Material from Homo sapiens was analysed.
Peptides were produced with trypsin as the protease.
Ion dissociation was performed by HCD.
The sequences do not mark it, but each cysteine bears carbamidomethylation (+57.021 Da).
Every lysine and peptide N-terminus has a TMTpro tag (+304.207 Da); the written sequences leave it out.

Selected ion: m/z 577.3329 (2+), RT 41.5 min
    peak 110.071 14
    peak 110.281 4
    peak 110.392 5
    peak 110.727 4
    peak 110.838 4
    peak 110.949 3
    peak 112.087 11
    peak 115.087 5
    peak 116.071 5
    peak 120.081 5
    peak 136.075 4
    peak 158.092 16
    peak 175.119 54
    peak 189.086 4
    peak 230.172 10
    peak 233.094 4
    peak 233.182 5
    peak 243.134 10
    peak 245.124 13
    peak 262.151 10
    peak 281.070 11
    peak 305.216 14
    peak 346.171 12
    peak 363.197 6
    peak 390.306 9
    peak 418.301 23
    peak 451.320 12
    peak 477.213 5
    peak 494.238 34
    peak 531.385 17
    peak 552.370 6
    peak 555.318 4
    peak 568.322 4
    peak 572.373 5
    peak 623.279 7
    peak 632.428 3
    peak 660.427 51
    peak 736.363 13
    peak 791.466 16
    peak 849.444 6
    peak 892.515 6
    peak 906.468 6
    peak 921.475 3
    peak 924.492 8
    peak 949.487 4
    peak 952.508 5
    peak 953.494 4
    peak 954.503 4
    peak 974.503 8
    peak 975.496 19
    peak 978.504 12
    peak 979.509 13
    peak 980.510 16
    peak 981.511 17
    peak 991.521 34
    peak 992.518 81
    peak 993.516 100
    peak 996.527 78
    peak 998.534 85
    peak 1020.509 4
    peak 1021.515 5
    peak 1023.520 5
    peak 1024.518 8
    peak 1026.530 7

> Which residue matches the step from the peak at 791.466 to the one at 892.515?
Difference 101.049, in line with threonine (T) (residue mass 101.048).

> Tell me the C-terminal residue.
Arginine, i.e. R.

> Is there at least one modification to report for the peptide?
No, there is none to report.

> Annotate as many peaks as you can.
112.087 is imm(R-NH3); 158.092 is y1-NH3; 175.119 is y1; 245.124 is y2-NH3; 262.151 is y2; 305.216 is intact tag; 346.171 is y3-NH3; 363.197 is y3; 390.306 is a1; 418.301 is b1; 477.213 is y4-NH3; 494.238 is y4; 531.385 is b2; 568.322 is parent-H2O^2; 623.279 is y5; 632.428 is a3; 660.427 is b3; 736.363 is y6; 791.466 is b4; 892.515 is b5

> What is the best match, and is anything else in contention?
LLEMTSR
Confidence: 0.99

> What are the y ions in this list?
y1, y2, y3, y4, y5 and y6.

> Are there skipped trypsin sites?
No missed sites.

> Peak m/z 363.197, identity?
mz=363.197; ion=y3; description=the last 3 residues (TSR), charge 1+

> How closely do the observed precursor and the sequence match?
The expected m/z is 577.3321, making the error +1.3 ppm.